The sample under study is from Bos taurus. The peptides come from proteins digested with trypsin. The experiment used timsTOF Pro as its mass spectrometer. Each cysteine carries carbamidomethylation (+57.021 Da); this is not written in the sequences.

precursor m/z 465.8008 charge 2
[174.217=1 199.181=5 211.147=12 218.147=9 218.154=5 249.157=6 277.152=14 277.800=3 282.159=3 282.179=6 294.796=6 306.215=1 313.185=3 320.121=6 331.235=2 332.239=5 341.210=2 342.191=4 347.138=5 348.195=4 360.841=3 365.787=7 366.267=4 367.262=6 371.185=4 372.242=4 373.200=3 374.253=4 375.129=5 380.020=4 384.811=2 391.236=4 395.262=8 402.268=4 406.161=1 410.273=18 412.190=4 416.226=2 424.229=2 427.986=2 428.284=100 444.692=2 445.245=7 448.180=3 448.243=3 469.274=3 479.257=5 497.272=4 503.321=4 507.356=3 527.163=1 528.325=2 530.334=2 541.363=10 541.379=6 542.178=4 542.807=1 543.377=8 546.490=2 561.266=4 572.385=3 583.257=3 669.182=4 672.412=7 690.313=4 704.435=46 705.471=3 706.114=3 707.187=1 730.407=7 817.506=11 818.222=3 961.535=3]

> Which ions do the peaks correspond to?
- 199.181: a2
- 218.147: y2
- 249.157: int(LY-CO)
- 277.152: int(LY)
- 282.179: int(PLA)
- 331.235: y3
- 395.262: int(LPLA)
- 410.273: y4-H2O
- 428.284: y4
- 503.321: b4
- 541.363: y5
- 704.435: y6
- 817.506: y7

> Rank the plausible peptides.
LLYLPLAK
Reliability: confident

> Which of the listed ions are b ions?
b4.

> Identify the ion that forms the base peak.
The ion observed at m/z 428.284 is y4. It represents the last 4 residues (PLAK), charge 1+.